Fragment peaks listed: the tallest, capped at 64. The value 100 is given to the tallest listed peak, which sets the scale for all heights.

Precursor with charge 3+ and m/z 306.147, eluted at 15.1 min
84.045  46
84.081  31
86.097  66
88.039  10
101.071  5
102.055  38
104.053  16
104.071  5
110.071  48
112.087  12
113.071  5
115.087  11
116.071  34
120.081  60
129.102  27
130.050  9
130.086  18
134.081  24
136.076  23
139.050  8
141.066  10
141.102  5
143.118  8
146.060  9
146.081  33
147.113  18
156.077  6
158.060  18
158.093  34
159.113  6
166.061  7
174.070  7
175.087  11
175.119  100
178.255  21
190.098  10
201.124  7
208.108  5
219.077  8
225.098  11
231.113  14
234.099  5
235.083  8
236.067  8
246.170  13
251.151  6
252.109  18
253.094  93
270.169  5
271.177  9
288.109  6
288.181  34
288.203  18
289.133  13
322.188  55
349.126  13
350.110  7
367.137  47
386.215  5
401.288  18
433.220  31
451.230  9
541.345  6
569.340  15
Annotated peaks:
175.119  y1
322.188  y2
451.230  y3
253.094  b2
367.137  b3
158.093  y1-NH3
433.220  y3-H2O
235.083  b2-H2O
349.126  b3-H2O
350.110  b3-NH3
88.039  a1
225.098  a2
252.109  HN internal
84.045  E-H2O immonium
102.055  E immonium
110.071  H immonium
112.087  R-NH3 immonium
120.081  F immonium
Potential peptides:
* DHNVEFR (98%)
Modifications: none
Elemental formula: C39H57N13O13
Explained intensity: 50%
Backbone bonds with an ion: 5 of 6
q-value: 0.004
Species: Homo sapiens
Precursor neutral mass: 915.419 Da
Residues whose order the peaks leave open: D1-H2

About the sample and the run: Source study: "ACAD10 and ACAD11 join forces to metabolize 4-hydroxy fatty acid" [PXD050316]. Species sampled: Homo sapiens. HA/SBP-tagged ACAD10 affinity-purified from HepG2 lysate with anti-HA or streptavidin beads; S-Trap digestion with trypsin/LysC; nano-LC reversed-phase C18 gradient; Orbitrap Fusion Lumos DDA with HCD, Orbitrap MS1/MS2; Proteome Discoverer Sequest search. Experimental condition: material: cell lysate affinity pull-down; extract: anti-HA pull-down. Digestion protease: trypsin. Instrument and fragmentation method: Orbitrap Fusion Lumos, HCD.